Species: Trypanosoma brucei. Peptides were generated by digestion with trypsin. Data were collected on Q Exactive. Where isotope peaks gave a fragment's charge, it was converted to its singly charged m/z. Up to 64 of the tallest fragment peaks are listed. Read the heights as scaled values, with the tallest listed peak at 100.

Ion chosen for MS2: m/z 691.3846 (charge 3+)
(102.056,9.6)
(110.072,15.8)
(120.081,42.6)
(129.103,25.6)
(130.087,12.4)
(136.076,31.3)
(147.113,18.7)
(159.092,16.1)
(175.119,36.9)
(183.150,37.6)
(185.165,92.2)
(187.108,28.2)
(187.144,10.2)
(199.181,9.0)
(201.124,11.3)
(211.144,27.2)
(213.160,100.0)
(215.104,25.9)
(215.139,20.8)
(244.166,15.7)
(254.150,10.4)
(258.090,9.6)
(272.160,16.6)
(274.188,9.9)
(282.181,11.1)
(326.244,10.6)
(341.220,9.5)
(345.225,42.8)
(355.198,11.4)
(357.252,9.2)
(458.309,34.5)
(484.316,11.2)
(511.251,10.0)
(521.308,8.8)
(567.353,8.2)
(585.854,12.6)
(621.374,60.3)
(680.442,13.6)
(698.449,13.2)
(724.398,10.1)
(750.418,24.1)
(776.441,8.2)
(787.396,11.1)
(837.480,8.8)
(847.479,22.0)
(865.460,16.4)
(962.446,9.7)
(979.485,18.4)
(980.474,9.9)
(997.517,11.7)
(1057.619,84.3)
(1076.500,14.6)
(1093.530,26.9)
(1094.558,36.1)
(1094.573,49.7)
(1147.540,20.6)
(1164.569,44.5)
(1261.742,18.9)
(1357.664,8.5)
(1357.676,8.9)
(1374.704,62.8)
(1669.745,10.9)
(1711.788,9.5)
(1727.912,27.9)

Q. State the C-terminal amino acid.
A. That is arginine (R).

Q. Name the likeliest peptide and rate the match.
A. VILTGLTPLANDNEYIAVR [98%]

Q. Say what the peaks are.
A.
- imm. E, 102.056
- imm. Y, 136.076
- y1, 175.119
- int PL-CO, 183.150
- a2, 185.165
- int LT-CO, 187.144
- int PL, 211.144
- b2, 213.160
- int LT, 215.139
- int LTG-H2O, 254.150
- int LTG, 272.160
- y2, 274.188
- int PLA, 282.181
- b3, 326.244
- y3, 345.225
- y4, 458.309
- b5, 484.316
- int PLAND, 511.251
- y5, 621.374
- b7-H2O, 680.442
- b7, 698.449
- y6, 750.418
- y8, 979.485
- y9-NH3, 1076.500
- y9, 1093.530
- y10-NH3, 1147.540
- y10, 1164.569
- y12-NH3, 1357.676
- y12, 1374.704
- b16, 1727.912

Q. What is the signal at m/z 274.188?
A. Ion: y2. m/z: 274.188. Corresponds to the last 2 residues (VR), charge 1+.

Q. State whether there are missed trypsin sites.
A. No, none.